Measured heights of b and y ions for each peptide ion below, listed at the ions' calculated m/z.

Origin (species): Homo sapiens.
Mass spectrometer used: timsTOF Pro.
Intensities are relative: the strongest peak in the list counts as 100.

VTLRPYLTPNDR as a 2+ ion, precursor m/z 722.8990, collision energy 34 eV
470.309 96 b4
602.289 100 y5
730.425 48 b6
843.509 46 b7
944.556 38 b8
975.489 44 y8
1155.652 25 b10
1270.679 98 b11

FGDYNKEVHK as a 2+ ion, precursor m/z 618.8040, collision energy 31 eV
284.172 13 y2
320.124 83 b3
383.240 58 y3
483.187 27 b4
512.283 14 y4
640.378 44 y5
725.325 75 b6
754.421 92 y6
854.368 79 b7
917.484 44 y7
953.436 100 b8
1090.495 13 b9

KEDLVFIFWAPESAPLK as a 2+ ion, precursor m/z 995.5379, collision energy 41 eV
258.145 53 b2
357.250 60 y3
373.172 19 b3
428.287 35 y4
486.256 13 b4
515.319 7 y5
585.324 69 b5
644.361 7 y6
732.393 31 b6
741.414 57 y7
812.451 55 y8
845.477 72 b7
992.545 40 b8
998.531 51 y9
1145.599 100 y10
1178.625 32 b9
1249.662 15 b10
1258.683 35 y11
1405.751 45 y12
1475.757 16 b12
1504.820 18 y13
1617.904 14 y14
1633.826 13 b14

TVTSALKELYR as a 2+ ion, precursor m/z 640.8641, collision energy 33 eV
302.171 51 b3
338.182 43 y2
451.266 41 y3
460.240 100 b5
580.309 39 y4
701.419 47 b7
708.404 12 y5
821.488 31 y6
830.462 37 b8
892.525 52 y7
979.557 56 y8
1080.605 65 y9
1106.609 24 b10